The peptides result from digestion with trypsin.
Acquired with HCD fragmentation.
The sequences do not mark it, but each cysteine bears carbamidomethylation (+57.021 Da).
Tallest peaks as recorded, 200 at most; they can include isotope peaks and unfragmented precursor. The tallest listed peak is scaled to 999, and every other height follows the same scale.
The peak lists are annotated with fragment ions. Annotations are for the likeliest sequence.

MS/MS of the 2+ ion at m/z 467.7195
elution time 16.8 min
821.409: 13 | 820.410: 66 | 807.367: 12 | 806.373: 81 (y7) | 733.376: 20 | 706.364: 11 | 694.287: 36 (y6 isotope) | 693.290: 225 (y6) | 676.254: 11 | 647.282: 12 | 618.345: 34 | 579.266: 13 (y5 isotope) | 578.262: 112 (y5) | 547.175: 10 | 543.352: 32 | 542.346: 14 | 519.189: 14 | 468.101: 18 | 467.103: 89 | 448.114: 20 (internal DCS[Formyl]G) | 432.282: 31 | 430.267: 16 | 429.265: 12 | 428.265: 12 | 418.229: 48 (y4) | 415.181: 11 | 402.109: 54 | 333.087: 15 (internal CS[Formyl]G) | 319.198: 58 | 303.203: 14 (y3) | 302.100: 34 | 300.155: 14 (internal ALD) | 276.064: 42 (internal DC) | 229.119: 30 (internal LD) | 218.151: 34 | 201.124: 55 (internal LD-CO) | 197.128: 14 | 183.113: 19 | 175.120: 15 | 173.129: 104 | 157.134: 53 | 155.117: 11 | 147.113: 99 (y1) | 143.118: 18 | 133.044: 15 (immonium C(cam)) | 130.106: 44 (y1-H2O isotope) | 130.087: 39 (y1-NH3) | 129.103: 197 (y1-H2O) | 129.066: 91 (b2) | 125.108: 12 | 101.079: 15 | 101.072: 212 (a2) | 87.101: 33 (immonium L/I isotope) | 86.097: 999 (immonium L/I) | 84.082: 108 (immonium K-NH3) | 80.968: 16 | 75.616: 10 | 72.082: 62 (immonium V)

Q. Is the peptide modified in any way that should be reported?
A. Yes. Present: formylation on S6.

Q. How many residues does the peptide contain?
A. 9 residues.

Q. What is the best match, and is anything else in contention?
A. GALDCS[Formyl]GVK
Assignment confidence: probable, 90%

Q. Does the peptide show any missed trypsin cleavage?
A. Zero.